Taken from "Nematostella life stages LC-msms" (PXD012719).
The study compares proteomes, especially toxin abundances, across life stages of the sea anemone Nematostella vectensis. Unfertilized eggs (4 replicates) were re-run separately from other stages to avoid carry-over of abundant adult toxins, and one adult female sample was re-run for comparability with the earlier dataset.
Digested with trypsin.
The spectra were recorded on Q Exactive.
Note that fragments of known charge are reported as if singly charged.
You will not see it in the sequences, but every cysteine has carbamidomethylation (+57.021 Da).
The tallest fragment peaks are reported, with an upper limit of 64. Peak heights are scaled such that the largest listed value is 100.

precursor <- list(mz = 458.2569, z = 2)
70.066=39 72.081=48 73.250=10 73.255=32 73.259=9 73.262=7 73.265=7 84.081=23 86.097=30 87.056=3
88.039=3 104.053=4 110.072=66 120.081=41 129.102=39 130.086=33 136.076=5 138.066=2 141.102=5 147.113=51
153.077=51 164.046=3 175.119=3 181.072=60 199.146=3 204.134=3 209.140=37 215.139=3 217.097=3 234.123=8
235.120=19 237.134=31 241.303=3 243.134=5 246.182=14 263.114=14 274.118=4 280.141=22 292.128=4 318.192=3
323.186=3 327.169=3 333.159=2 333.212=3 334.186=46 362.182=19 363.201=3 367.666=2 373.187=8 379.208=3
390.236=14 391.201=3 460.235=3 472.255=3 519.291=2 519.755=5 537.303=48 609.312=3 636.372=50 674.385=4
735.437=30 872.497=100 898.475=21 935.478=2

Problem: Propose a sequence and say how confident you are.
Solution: (carb)-HVVFGSVK (0.90)

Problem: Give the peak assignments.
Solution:
  147.113 y1
  246.182 y2
  333.212 y3
  390.236 y4
  537.303 y5
  636.372 y6
  735.437 y7
  181.072 b1
  280.141 b2
  379.208 b3
  129.102 y1-H2O
  130.086 y1-NH3
  519.291 y5-H2O
  153.077 a1
  199.146 int(VV)
  274.118 int(FGS-H2O)
  292.128 int(FGS)
  72.081 V immonium
  84.081 K-NH3 immonium
  110.072 H immonium
  120.081 F immonium

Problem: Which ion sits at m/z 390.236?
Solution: m/z 390.236 is assigned as y4, that is, the last 4 residues (GSVK), charge 1+.